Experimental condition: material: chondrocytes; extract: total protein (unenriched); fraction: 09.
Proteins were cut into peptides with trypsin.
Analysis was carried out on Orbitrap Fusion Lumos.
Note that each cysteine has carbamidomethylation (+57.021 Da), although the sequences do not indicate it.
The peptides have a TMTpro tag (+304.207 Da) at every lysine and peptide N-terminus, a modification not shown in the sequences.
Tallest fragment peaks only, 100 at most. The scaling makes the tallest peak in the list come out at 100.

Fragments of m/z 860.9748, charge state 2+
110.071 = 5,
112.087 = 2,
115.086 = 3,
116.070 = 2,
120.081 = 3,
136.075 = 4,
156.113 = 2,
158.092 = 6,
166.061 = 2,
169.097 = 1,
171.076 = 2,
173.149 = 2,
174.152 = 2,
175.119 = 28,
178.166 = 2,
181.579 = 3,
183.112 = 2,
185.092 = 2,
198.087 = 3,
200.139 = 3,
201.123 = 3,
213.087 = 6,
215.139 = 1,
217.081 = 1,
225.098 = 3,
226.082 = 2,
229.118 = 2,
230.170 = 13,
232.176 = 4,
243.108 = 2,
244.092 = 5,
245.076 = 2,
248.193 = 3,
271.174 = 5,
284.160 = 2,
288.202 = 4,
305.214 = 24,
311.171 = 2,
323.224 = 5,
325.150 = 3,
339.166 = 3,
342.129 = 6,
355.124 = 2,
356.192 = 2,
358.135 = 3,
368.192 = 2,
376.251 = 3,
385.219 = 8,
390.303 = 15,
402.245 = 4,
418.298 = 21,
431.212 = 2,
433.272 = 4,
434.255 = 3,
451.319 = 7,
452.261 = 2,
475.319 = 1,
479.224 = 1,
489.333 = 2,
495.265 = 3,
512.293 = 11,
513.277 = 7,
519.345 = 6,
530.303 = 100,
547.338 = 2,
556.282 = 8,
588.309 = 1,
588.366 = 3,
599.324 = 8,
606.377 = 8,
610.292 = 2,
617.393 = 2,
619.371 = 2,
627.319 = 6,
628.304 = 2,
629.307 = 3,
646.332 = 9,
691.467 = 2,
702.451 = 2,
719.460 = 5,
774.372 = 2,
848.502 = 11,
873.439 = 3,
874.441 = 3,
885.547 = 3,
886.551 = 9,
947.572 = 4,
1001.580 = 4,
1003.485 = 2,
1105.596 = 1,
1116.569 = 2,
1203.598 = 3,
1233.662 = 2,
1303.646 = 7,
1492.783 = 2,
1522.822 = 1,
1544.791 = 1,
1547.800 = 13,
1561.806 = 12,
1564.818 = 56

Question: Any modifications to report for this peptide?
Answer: Yes, deamidation on N8.

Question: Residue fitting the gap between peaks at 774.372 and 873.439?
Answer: Here the gap is 99.067, a match for valine (V) with its residue mass of 99.068.

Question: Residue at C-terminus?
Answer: Arginine, R.

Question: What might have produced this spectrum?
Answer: ITSLEVEN[Deamidated]QNLR (near certain)

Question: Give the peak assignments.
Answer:
  112.087 immonium R-NH3
  158.092 y1-NH3
  175.119 y1
  183.112 int SL-H2O
  201.123 int SL
  217.081 int EN[Deamidated]-CO
  229.118 int EV
  243.108 int QN
  244.092 int N[Deamidated]Q
  245.076 int EN[Deamidated]
  271.174 y2-NH3
  288.202 y2
  305.214 whole tag
  356.192 int QNL
  358.135 int N[Deamidated]QN
  385.219 y3-NH3
  390.303 a1
  402.245 y3
  418.298 b1
  431.212 int TSLE
  512.293 y4-H2O
  513.277 y4-NH3
  519.345 b2
  530.303 y4
  588.366 b3-H2O
  606.377 b3
  628.304 y5-NH3
  691.467 a4
  719.460 b4
  774.372 y6
  848.502 b5
  873.439 y7
  874.441 y7 isotope
  947.572 b6
  1303.646 y11

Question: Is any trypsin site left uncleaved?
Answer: None were missed.

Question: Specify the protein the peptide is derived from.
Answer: Elongation factor 1-delta (Eef1d, P57776), residues 84 to 95.

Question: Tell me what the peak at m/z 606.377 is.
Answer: The ion observed at m/z 606.377 is b3. It represents the first 3 residues (ITS), charge 1+.

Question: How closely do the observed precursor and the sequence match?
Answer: The error is +1.3 ppm, given a calculated m/z of 860.9737.